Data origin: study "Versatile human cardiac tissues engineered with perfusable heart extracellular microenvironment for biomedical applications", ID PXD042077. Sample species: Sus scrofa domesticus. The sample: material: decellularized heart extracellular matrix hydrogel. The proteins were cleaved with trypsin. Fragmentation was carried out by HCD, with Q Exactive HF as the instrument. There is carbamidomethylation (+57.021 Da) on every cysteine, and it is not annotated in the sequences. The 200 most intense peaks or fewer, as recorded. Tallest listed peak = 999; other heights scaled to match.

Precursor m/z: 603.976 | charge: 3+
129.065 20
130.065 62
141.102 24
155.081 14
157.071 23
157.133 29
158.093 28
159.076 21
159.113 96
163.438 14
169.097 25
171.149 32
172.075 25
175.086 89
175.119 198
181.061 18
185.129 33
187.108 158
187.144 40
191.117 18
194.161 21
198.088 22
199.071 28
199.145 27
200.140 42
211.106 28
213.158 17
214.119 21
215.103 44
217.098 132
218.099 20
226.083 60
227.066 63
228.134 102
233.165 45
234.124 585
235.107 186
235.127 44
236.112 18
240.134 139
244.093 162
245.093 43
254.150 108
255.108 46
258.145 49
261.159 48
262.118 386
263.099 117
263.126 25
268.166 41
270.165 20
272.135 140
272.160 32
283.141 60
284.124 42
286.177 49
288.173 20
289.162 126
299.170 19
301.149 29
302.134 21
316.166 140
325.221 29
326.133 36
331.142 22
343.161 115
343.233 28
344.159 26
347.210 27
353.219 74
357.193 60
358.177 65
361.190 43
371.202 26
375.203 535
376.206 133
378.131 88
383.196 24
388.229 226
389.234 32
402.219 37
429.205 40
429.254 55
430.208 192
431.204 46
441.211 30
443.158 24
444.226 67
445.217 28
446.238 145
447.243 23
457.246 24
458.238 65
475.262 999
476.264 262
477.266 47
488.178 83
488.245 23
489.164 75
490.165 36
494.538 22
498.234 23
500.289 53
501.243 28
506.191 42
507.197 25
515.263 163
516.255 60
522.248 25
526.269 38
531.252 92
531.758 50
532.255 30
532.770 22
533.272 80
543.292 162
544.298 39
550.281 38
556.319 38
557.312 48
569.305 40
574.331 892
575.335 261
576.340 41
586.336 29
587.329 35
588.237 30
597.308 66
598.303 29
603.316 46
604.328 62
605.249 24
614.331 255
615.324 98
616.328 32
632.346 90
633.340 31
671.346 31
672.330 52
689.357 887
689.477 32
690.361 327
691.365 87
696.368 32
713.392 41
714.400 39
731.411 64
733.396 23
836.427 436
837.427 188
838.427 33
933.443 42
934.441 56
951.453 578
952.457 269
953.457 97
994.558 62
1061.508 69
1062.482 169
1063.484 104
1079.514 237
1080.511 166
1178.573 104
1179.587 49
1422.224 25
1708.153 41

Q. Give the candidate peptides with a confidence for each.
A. NFLASVVQDFDVSVNR (99%)

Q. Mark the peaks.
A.
ion	m/z
int. LA-CO	157.133
y1-NH3	158.093
int. AS	159.076
int. SV-CO	159.113
int. SV-H2O	169.097
int. VV-CO	171.149
y1	175.119
int. LA	185.129
int. SV	187.108
int. VV	199.145
int. VQ-CO	200.140
int. VN	214.119
int. DV	215.103
int. VQ	228.134
int. FL-CO	233.165
a2	234.124
a2 M+1	235.127
int. ASV-H2O	240.134
int. QD	244.093
int. QD M+1	245.093
int. LAS-H2O	254.150
int. ASV	258.145
int. FL	261.159
b2	262.118
int. SVV-H2O	268.166
y2-NH3	272.135
int. LAS	272.160
int. SVN-H2O	283.141
int. DVS-H2O	284.124
int. SVV	286.177
y2	289.162
int. SVN	301.149
int. DVS	302.134
int. VQD	343.161
a3	347.210
b3-H2O	357.193
b3-NH3	358.177
y3-NH3	371.202
b3	375.203
b3 M+1	376.206
int. DFD	378.131
y3	388.229
y3 M+1	389.234
b4	446.238
b4 M+1	447.243
y4-NH3	458.238
y4	475.262
y4 M+1	476.264
y4 M+2	477.266
int. QDFD	506.191
int. QDFD M+1	507.197
b5-H2O	515.263
y9-H2O 2+	531.252
y9-H2O 2+ M+1	531.758
y9-H2O 2+ M+2	532.255
b5	533.272
y5-H2O	556.319
y5	574.331
y5 M+1	575.335
y5 M+2	576.340
precursor-NH3 3+	598.303
b6-H2O	614.331
b6	632.346
y6-H2O	671.346
y6-NH3	672.330
y6	689.357
y6 M+1	690.361
y6 M+2	691.365
b7-H2O	713.392
b7	731.411
y7	836.427
y7 M+1	837.427
y7 M+2	838.427
y8-H2O	933.443
y8	951.453
y8 M+1	952.457
y8 M+2	953.457
y9-H2O	1061.508
y9-NH3	1062.482
y9-NH3 M+1	1063.484
y9	1079.514
y9 M+1	1080.511
y10	1178.573

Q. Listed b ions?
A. b2, b3, b4, b5, b6 and b7.

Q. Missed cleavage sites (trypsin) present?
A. It has none.